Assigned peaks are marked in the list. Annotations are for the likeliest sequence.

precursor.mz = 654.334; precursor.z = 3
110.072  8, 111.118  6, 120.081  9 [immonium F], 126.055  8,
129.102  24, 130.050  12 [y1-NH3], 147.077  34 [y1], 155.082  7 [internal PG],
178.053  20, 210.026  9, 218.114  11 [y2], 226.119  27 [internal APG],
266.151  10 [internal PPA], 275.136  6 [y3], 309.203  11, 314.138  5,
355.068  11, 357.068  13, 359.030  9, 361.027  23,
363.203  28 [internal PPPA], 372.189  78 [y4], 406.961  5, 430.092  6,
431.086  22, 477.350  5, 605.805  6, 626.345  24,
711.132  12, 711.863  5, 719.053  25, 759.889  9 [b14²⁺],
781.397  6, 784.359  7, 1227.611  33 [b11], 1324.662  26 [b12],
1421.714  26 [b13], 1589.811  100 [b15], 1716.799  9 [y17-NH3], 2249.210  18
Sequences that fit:
1. KVNPFRPGDSEPPPAPGAQ: 0.90
Mods: none | Molecular formula: C87H133N25O27 | Calculated monoisotopic mass: 1959.9803 Da | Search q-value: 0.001 | Organism: Homo sapiens | Neutral mass: 1959.980 Da

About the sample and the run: Source organism: Homo sapiens. Experimental condition: material: serum. The peptides were measured without protease digestion. The experiment used Q Exactive as its mass spectrometer.